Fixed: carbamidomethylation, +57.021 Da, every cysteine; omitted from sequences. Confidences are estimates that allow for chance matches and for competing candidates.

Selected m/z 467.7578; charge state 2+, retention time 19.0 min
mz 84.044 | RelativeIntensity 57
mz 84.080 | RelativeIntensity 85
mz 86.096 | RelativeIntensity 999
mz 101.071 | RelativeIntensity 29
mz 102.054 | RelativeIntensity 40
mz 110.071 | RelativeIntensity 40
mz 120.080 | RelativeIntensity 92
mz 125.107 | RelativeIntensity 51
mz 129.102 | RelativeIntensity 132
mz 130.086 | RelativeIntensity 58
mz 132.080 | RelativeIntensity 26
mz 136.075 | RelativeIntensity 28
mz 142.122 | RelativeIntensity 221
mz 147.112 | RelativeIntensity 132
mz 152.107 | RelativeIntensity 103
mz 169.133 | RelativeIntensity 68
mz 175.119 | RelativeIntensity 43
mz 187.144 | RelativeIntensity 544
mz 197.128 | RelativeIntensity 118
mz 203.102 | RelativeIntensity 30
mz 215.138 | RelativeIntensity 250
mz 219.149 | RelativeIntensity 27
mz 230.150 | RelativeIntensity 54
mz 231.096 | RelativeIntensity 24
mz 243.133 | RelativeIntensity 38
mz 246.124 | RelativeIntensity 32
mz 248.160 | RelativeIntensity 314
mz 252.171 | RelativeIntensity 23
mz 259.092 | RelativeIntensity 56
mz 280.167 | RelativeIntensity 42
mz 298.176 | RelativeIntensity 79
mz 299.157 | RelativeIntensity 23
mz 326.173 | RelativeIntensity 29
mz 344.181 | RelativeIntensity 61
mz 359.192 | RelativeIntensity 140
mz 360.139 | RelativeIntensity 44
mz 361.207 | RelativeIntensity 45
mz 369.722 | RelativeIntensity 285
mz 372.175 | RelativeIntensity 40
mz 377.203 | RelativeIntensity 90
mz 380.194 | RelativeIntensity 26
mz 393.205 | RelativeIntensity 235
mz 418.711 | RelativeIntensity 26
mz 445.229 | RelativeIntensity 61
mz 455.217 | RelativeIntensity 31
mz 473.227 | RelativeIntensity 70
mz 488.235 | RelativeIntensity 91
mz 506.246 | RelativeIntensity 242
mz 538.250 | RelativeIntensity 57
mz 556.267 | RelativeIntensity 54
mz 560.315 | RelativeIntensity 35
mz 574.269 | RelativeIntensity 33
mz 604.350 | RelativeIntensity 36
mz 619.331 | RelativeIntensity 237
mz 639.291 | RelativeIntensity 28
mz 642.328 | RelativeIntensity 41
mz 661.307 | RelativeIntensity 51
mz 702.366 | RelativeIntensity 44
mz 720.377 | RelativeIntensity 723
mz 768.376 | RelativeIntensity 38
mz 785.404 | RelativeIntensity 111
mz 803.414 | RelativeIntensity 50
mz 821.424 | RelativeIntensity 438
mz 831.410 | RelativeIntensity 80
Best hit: LTTLEETK
ID confidence: almost certain
Mods: none; Molecular formula: C40H71N9O16; Bond coverage: 7 of 7; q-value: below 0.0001; Residues whose order the peaks leave open: none
Fragment matches:
- y1, 147.112
- y2, 248.160
- y3, 377.203
- y4, 506.246
- y5, 619.331
- y6, 720.377
- y7, 821.424
- b2, 215.138
- y1-H2O, 129.102
- y1-NH3, 130.086
- y2-H2O, 230.150
- y3-H2O, 359.192
- y4-H2O, 488.235
- y6-H2O, 702.366
- y7-H2O, 803.414
- b2-H2O, 197.128
- b3-H2O, 298.176
- a2, 187.144
- internal TT, 203.102
- internal ET, 231.096
- internal LE, 243.133
- internal EE, 259.092
- internal TLE-H2O, 326.173
- internal TLE, 344.181
- internal EET, 360.139
- internal LEE, 372.175
- internal TTLE, 445.229
- internal TLEE, 473.227
- E-H2O immonium, 84.044
- K-NH3 immonium, 84.080
- L/I immonium, 86.096
- E immonium, 102.054

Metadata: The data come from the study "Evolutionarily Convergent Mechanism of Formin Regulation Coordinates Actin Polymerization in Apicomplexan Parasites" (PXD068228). Sample: Toxoplasma gondii ME49. Sample conditions: strain: ME49; extract: in-gel tryptic digest. Proteins were subjected to digestion with trypsin. Instrument for these spectra: Orbitrap Eclipse.